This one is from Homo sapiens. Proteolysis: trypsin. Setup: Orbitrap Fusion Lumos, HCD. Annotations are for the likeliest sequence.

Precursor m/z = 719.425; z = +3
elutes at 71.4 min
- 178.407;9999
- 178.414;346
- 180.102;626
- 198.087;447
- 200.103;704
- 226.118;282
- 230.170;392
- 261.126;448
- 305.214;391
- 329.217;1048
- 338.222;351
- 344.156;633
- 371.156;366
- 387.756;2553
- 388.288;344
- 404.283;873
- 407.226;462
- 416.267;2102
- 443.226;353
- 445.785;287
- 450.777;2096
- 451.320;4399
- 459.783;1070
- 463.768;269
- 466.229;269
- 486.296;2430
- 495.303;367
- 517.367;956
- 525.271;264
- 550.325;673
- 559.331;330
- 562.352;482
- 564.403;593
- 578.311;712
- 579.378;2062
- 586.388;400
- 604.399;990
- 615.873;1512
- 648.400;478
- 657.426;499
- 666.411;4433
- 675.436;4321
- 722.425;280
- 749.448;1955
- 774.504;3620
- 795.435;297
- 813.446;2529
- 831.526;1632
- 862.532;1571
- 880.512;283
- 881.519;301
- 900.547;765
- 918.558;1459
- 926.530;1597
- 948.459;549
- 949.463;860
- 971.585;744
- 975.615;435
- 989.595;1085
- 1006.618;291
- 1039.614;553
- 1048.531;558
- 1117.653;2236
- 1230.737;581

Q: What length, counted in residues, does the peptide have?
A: 15 amino acid residues.

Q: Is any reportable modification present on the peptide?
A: Yes, it carries a TMTpro tag on the N-terminus, oxidation on M12 and a TMTpro tag on K15.

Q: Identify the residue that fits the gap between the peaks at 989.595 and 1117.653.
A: The residue matching the gap of 128.058 is glutamine (Q), residue mass 128.059.

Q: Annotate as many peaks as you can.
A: 451.320 -> y1 +K(tmtpro), 579.378 -> y2 +Q, 666.411 -> y3 +S, 813.446 -> y4 +M(ox), 407.226 -> y4 2+, 926.530 -> y5 +L, 463.768 -> y5 2+, 1039.614 -> y6 +L, 404.283 -> b1 +(tmtpro)-V, 517.367 -> b2 +L, 604.399 -> b3 +S, 675.436 -> b4 +A, 774.504 -> b5 +V, 831.526 -> b6 +G, 918.558 -> b7 +S, 989.595 -> b8 +A, 1117.653 -> b9 +Q, 1230.737 -> b10 +L, 562.352 -> y2-NH3, 648.400 -> y3-H2O, 749.448 -> y4-CH4SO, 795.435 -> y4-H2O, 862.532 -> y5-CH4SO, 975.615 -> y6-CH4SO, 586.388 -> b3-H2O, 657.426 -> b4-H2O, 900.547 -> b7-H2O, 971.585 -> b8-H2O, 200.103 -> internal-AQ, 261.126 -> internal-LM(ox), 344.156 -> internal-GSAQ, 305.214 -> cleaved tag

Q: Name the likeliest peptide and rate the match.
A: (tmtpro)-VLSAVGSAQLLM(ox)SQK(tmtpro) (confident)

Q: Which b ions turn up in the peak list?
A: b1, b2, b3, b4, b5, b6, b7, b8, b9 and b10.

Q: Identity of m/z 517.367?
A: The ion at m/z 517.367 is b2, corresponding to the first 2 residues (VL), charge 1+.

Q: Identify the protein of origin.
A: Disks large-associated protein 4 (DLGAP4, Q9Y2H0), residues 842 to 856.